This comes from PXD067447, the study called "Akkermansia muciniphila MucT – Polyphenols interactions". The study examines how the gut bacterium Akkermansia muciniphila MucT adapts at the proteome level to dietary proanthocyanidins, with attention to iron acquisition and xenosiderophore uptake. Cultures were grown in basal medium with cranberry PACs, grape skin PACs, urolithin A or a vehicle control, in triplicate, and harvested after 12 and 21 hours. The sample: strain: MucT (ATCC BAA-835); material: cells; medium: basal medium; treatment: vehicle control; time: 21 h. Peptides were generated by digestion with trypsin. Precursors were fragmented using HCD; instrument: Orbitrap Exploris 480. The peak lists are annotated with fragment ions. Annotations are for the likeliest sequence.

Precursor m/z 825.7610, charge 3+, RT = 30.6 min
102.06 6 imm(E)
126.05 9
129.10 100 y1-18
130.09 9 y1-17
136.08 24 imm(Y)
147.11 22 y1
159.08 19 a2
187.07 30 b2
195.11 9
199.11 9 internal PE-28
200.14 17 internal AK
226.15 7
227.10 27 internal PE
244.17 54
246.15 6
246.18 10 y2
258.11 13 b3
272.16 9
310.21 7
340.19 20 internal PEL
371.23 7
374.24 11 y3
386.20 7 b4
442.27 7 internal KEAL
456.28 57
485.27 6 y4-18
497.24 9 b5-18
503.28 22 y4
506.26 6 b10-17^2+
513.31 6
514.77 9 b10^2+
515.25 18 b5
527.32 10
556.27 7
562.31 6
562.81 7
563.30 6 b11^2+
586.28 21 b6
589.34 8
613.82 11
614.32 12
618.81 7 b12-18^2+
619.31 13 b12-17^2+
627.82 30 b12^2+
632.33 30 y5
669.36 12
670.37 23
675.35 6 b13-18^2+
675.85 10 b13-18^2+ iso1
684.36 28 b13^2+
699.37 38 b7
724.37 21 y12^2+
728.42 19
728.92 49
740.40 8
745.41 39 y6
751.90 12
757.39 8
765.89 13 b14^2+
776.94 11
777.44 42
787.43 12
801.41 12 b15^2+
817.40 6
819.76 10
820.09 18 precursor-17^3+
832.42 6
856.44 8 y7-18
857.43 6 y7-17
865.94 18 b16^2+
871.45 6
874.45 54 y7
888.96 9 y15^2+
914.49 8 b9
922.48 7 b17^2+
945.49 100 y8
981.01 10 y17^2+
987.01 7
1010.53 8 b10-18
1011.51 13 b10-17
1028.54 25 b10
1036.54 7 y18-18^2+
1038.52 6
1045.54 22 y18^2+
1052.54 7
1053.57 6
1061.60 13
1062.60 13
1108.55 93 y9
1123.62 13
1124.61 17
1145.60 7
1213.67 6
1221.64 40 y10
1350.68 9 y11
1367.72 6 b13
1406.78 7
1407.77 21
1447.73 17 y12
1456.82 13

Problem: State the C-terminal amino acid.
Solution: Lysine (K)

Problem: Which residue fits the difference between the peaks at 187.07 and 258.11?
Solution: The difference is 71.04, which corresponds to alanine (A), residue mass 71.04.

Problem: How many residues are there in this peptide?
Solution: Peptide length = 22 residues.

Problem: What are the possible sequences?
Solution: DAAKEALKSNPELYAEIEEQVK
Match probability: 0.99
Next best: none

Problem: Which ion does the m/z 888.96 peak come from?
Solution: The peak at m/z 888.96 belongs to y15^2+, i.e. the last 15 residues (KSNPELYAEIEEQVK), charge 2+.

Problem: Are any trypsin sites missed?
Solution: 2, namely after K4 and K8.